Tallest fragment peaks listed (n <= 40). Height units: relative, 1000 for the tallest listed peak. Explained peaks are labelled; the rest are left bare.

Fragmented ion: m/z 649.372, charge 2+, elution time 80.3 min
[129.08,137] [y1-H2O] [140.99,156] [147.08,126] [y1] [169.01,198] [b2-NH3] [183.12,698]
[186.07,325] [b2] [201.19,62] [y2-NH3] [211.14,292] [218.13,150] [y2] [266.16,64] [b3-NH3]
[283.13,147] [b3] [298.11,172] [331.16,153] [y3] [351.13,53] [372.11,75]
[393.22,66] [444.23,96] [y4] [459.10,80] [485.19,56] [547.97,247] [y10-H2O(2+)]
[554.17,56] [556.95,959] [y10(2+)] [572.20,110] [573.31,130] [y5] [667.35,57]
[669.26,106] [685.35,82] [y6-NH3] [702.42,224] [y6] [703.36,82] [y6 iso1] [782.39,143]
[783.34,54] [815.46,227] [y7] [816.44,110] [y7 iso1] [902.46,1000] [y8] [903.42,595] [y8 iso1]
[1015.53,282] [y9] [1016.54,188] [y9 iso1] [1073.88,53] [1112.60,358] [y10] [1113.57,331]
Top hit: ANPLSLEELLAK
Confidence in the match: very high
Modifications: none
Elemental formula: C58H100N14O19
Share of listed intensity explained: 70%
Bond coverage: 10 of 11
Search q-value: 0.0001
Order not fixed by the main ion series: A1-N2

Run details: In terms of species, the sample is from Xenopus laevis. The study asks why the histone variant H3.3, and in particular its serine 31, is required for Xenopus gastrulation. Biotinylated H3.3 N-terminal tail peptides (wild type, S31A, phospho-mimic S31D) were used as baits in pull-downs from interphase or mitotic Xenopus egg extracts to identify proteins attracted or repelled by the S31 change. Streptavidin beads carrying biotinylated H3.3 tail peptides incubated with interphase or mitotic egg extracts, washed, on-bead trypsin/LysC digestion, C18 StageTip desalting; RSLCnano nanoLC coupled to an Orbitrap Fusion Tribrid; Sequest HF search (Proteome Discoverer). Conditions of this sample: material: egg extract; extract: biotinylated H3.3 N-terminal tail peptide pull-down, streptavidin beads. Enzyme used for proteolysis: trypsin. Ions fragmented via HCD. Fragment masses are of low resolution, good to about 0.5 m/z.